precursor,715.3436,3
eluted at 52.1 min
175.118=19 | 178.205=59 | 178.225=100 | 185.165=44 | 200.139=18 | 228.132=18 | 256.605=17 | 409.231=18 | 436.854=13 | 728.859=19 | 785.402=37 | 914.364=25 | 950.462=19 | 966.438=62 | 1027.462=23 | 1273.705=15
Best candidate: VLGGSFADQK(gg)IC(cam)QGC(cam)PHR (fairly high, 90%)
Calculated mass: 2143.0051 Da; Mass error: +1.8 ppm; Matched intensity: 38%; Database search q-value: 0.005; Observed mass: 2143.009 Da; Order taken from the database: V1-L2, G3-K10, C12-C15, P16-H17
Identified fragments: 175.118 y1; 185.165 a2; 409.231 y3; 914.364 y7; 966.438 y16^2+; 1027.462 y8

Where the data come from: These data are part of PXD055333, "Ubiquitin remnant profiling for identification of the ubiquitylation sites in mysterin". The specimen is from Homo sapiens. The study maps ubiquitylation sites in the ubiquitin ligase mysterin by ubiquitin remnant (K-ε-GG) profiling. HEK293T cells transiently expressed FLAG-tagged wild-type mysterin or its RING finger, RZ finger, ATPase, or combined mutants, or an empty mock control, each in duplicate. Digested with trypsin. The measurements used Orbitrap Fusion Lumos as the mass spectrometer and HCD for fragmentation.